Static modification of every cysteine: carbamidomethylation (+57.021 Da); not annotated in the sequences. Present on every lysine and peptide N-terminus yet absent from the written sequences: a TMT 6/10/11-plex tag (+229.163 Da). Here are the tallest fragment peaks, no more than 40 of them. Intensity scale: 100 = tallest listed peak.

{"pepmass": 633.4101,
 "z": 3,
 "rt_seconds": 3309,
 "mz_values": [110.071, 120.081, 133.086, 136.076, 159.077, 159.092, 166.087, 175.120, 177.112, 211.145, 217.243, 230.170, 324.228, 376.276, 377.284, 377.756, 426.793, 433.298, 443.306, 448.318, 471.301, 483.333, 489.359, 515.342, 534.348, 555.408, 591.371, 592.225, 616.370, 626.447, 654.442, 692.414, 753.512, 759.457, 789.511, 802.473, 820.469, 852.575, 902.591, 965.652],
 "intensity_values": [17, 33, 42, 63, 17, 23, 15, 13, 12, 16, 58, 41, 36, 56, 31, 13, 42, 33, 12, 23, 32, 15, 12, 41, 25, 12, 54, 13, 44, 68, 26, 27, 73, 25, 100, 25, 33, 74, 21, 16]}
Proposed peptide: TLPLVVILGATGTGK, near certain
Mods: only the fixed ones
Monoisotopic mass: 1897.2018 Da
Intensity explained: 44%
Backbone bonds with an ion: 10 of 14
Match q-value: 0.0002
Protein: tRNA dimethylallyltransferase (Trit1, D4A175)
Position in protein: 22-36
Organism: Rattus norvegicus
Measured neutral mass: 1897.208 Da
Identified fragments: 852.575 is b6, 753.512 is b5, 626.447 is a4, 376.276 is y1, 591.371 is y4, 230.170 is intact tag, 324.228 is int. LPL, 433.298 is y2, 820.469 is y7, 692.414 is y5, 654.442 is b4, 802.473 is y7-H2O, 534.348 is y3, 965.652 is b7

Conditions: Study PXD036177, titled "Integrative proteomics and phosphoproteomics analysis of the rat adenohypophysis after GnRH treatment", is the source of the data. The sample analysed here came from Rattus norvegicus. Experimental condition: material: adenohypophysis; multiplexed conditions: negative control and GnRH (gonadorelin) treated. The digesting enzyme was trypsin. Spectra were acquired by HCD fragmentation; the instrument was Q Exactive HF.